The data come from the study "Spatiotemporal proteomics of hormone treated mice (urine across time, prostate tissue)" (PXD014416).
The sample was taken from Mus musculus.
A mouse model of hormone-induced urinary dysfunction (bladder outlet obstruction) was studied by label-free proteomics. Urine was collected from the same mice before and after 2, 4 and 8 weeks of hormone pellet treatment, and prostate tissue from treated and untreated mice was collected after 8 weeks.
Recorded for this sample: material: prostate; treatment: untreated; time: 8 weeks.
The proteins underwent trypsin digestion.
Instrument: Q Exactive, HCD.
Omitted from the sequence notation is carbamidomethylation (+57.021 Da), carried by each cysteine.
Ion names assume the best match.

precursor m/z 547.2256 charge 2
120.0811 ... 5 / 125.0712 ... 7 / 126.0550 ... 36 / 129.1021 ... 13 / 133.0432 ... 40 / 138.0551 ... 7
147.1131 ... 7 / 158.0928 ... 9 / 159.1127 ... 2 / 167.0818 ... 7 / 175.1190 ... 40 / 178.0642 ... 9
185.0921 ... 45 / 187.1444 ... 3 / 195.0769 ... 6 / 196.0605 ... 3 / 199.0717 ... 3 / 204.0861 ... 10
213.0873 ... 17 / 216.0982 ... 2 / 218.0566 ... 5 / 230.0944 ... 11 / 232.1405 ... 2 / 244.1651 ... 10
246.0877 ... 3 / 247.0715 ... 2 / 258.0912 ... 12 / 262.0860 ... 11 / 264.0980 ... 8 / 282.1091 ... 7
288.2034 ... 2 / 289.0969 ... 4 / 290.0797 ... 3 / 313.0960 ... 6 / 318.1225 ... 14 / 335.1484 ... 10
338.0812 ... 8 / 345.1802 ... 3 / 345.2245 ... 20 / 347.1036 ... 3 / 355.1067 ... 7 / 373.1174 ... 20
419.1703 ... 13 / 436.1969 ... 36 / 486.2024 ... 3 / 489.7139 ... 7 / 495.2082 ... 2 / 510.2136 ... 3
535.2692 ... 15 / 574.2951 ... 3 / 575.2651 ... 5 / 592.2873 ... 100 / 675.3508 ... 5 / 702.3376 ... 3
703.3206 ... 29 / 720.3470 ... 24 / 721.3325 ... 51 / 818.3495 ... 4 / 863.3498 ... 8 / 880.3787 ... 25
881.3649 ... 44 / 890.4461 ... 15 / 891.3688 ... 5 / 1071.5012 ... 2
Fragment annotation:
175.1190 y1 +R
335.1484 y2 +C
436.1969 y3 +T
535.2692 y4 +V
592.2873 y5 +G
721.3325 y6 +Q(deam)
881.3649 y7 +C
489.7139 y8^2 +P
213.0873 b2 +DP
373.1174 b3 +C
158.0928 y1-NH3
318.1225 y2-NH3
419.1703 y3-NH3
575.2651 y5-NH3
703.3206 y6-H2O
863.3498 y7-H2O
195.0769 b2-H2O
355.1067 b3-H2O
185.0921 a2
230.0944 PC-CO internal
258.0912 PC internal
262.0860 TC internal
290.0797 CQ(deam) internal
347.1036 CQ(deam)G internal
133.0432 imm(C(cam))
Possible identities: {"DPCQ(deam)GVTCR": 0.75, "DPCQGVTCR with an M+1 precursor": 0.20}
The extra dalton could be deamidation or an isotope peak.
Taxon: Mus musculus; Measured neutral mass: 1092.437 Da